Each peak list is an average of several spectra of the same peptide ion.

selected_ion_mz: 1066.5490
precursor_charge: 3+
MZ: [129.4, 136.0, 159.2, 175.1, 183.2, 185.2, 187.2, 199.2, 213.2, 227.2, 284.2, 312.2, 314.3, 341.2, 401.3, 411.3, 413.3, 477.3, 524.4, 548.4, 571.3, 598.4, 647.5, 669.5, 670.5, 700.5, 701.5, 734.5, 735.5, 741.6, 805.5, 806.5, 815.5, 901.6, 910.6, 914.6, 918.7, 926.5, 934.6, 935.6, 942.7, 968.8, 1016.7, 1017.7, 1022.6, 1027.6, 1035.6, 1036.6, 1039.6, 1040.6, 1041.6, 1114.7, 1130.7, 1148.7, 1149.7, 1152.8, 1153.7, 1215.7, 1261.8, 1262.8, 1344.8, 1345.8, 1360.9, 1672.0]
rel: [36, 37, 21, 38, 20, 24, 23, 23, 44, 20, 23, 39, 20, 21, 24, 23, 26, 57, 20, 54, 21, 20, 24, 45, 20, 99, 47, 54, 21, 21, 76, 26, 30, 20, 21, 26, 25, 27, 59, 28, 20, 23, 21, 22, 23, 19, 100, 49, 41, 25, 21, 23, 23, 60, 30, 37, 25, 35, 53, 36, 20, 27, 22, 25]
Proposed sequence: EHLAFAEQLLSGQ[Deamidated]TPDVVLLTEASVAGGTSR
How sure: 0.95
Alternative assignments: none found
Elemental formula: C139H225N37O49 | Theoretical neutral mass: 3196.6252 Da
Fragment assignments: 175.1 y(1), 477.3 y(5), 548.4 y(6), 598.4 b(5), 647.5 y(7), 669.5 b(6), 670.5 b(6)+i, 734.5 y(8), 735.5 y(8)+i, 805.5 y(9), 806.5 y(9)+i, 910.6 b(17)-H2O(2+), 926.5 b(8), 934.6 y(10), 935.6 y(10)+i, 942.7 y(19)-H2O(2+), 1016.7 b(19)-H2O(2+), 1022.6 b(9)-NH3, 1035.6 y(11), 1036.6 y(11)+i, 1039.6 b(9), 1040.6 b(9)+i, 1130.7 y(12)-H2O, 1148.7 y(12), 1149.7 y(12)+i, 1152.8 b(10), 1153.7 b(10)+i, 1261.8 y(13), 1262.8 y(13)+i, 1360.9 y(14), 1672.0 y(17)

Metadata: The sample analysed here came from Zea mays. Note that fragmentation was by HCD. Fragment masses are of low resolution, good to about 0.5 m/z.